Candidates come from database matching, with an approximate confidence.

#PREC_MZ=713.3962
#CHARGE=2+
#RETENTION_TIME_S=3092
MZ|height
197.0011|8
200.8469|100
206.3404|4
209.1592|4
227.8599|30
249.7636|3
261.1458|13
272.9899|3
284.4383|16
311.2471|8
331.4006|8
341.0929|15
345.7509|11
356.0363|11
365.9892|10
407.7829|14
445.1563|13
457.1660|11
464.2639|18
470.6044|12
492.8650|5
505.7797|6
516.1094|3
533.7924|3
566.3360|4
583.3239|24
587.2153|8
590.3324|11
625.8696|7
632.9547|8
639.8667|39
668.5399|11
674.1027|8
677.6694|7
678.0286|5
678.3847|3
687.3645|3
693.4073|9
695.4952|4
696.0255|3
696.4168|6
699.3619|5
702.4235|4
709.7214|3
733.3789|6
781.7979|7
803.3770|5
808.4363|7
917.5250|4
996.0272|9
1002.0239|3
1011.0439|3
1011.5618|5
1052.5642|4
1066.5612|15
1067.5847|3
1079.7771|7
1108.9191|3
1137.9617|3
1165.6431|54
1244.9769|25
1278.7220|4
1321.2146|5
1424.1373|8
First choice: FLVPHVDPFILE [strong]
Modifications: none | Precursor mass error: +5.2 ppm | Backbone bonds with an ion: 6 of 11 | Precursor neutral mass: 1424.778 Da | Order taken from the database: F1-V3, P4-V6, P8-F9
Fragment assignments: 261.15 y2, 583.32 b10 2+, 639.87 b11 2+, 693.41 b6, 733.38 y6, 808.44 b7, 1052.56 b9, 1066.56 y9, 1165.64 b10, 1278.72 b11

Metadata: Sampled organism(s): Bombyx mori. Proteins were digested with trypsin. MS/MS acquired on LTQ Orbitrap.